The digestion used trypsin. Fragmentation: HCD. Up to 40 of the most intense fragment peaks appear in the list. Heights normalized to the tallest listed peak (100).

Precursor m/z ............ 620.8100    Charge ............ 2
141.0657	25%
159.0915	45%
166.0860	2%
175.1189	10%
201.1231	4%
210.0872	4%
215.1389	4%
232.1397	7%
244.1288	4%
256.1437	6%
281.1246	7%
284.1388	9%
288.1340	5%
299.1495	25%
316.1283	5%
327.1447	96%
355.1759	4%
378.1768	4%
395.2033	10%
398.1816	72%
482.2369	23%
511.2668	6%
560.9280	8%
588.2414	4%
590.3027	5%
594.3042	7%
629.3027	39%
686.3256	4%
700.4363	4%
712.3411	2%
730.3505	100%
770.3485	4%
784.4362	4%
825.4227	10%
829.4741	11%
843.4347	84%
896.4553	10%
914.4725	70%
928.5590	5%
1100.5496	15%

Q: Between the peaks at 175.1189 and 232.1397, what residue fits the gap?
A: The distance between the peaks is 57.0208, which fits the residue mass of glycine (G), 57.0215.

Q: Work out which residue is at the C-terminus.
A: Arginine, i.e. R.

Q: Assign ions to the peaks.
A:
y6 730.3505
b2 327.1447
y7 843.4347
b3 398.1816
y8 914.4725
W immonium 159.0915
y5 629.3027
b1 141.0657
a2 299.1495
y4 482.2369
y9 1100.5496
y8-H2O 896.4553
y3 395.2033
y7-H2O 825.4227
y1 175.1189
y2 232.1397
b5-H2O 594.3042
b4 511.2668
y3-NH3 378.1768
internal LT 215.1389
y6-H2O 712.3411

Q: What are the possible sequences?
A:
- [Carbamyl]-PWALTFSYGR | near certain, 99%

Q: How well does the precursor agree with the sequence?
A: Using the theoretical m/z of 620.8091, one obtains an error of +1.4 ppm.